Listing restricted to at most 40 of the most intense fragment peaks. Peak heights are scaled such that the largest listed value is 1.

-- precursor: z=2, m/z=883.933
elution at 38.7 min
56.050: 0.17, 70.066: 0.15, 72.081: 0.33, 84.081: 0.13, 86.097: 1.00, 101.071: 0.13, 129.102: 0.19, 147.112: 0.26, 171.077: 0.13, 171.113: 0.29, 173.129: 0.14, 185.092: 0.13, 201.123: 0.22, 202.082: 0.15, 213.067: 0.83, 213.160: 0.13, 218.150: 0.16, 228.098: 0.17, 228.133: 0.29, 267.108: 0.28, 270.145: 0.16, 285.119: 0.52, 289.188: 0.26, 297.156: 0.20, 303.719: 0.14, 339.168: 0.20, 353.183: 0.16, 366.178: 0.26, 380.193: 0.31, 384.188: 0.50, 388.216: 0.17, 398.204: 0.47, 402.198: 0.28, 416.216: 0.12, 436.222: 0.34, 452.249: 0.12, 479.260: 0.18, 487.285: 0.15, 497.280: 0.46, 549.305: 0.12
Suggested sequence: IGGSTVEAEDTSALM[Oxidation]AAK (0.80)
Explained peaks:
| m/z | ion |
|---|---|
| 72.081 | Imm-V |
| 84.081 | Imm-K-NH3 |
| 86.097 | Imm-L/I |
| 129.102 | y(1)-H2O |
| 147.112 | y(1) |
| 171.113 | b(2) |
| 201.123 | y(2)-NH3 |
| 202.082 | internal GGS |
| 218.150 | y(2) |
| 228.133 | b(3) |
| 289.188 | y(3) |
| 297.156 | b(4)-H2O |
| 388.216 | a(5) |
| 398.204 | b(5)-H2O |
| 416.216 | b(5) |
| 436.222 | y(4) |
| 549.305 | y(5) |

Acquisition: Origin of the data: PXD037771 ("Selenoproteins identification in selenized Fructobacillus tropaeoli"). This sample is of Fructobacillus tropaeoli origin. Sample details: strain: CRL 2034; material: cell-free extract; medium: MRSf; time: 24 h growth; extract: size-exclusion chromatography selenium peak fraction, trypsin digest. Proteins were digested with trypsin. Peptides were fragmented with HCD and the spectra were recorded on Q Exactive HF.